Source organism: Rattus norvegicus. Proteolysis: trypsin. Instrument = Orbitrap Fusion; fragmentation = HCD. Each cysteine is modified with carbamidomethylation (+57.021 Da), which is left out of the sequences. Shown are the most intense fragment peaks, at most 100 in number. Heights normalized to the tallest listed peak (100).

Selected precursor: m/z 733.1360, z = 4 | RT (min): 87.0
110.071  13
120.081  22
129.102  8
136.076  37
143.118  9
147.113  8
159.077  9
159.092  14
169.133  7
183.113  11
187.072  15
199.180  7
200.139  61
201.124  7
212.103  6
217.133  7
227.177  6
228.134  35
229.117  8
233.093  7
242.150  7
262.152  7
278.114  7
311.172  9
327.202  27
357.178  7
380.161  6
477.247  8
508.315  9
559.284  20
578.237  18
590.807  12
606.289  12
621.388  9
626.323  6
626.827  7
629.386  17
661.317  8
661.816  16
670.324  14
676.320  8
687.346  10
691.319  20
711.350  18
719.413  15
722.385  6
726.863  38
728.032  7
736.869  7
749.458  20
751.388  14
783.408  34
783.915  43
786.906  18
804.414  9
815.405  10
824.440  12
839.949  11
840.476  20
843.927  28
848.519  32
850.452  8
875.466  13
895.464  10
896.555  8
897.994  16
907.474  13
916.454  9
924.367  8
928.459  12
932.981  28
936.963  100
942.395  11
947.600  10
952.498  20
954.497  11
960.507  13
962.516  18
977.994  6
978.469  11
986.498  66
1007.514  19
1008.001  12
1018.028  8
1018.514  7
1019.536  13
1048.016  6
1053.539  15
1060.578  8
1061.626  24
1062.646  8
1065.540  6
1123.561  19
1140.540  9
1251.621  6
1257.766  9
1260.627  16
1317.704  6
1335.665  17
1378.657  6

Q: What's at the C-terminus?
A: It is arginine (R).

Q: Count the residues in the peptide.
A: 27 residues long.

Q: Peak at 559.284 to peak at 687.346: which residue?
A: The difference is 128.062, which corresponds to glutamine (Q), residue mass 128.059.

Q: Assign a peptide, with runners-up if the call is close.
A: EHLLM[Oxidation]ALAGIDALLIQASHTQQPAESR
Confidence in the match: 99%

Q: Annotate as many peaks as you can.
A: 783.915 (y14++ isotope); 726.863 (y13++); 783.408 (y14++); 932.981 (y17++); 559.284 (y5+); 952.498 (b9+); 711.350 (b6+); 661.816 (y12-NH3++); 1053.539 (y20++); 670.324 (y12++); 875.466 (y16++); 110.071 (Imm-H); 606.289 (y11++); 824.440 (b7+); 590.807 (b11++); 839.949 (y15++); 895.464 (b8+); 687.346 (y6+); 815.405 (y7+); 916.454 (y8+); 1140.540 (y10+); 1018.028 (y19++); 661.317 (y12-H2O++); 626.827 (b12++ isotope); 262.152 (y2+); 357.178 (int(AGID)); 242.150 (int(LAG)); 1251.621 (b12+); 626.323 (b12++)
Probable co-eluting peptide: NLVWNAGALHYSDEVEIIR (3+, m/z 733.71): 228.134 (b2+); 327.202 (b3+); 960.507 (y8+); 1123.561 (y9+); 1260.627 (y10+)